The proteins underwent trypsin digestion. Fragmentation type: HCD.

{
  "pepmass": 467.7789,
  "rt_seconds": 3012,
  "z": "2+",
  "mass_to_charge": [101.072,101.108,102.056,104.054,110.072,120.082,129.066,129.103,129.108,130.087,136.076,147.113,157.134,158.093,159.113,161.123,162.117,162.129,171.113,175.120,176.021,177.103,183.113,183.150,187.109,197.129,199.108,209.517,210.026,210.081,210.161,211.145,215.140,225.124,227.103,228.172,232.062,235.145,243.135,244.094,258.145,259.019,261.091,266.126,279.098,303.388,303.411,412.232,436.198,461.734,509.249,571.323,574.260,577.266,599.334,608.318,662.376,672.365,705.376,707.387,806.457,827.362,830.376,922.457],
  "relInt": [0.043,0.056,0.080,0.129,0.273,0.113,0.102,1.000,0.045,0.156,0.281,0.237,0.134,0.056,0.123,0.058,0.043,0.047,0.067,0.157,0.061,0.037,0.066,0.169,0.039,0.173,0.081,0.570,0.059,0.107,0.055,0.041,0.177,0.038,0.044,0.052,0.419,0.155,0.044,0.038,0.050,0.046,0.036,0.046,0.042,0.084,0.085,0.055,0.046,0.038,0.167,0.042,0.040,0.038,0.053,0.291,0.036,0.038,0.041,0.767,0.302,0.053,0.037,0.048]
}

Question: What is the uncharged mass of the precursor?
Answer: Subtract 1.00728 from the m/z and multiply the result by 2: 933.543 Da.

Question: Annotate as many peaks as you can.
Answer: [(175.120, "y1 +R"), (509.249, "y4 +GNY"), (608.318, "y5 +V"), (707.387, "y6 +V"), (806.457, "y7 +V"), (228.172, "b2 +KV"), (158.093, "y1-17"), (210.161, "b2-18"), (211.145, "b2-17"), (101.108, "a1"), (136.076, "imm. Y")]

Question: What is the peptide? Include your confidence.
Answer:
#1 KVVVGNYR, probability 99%

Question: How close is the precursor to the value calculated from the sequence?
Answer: That is an error of +3.9 ppm, since the calculated m/z is 467.7771.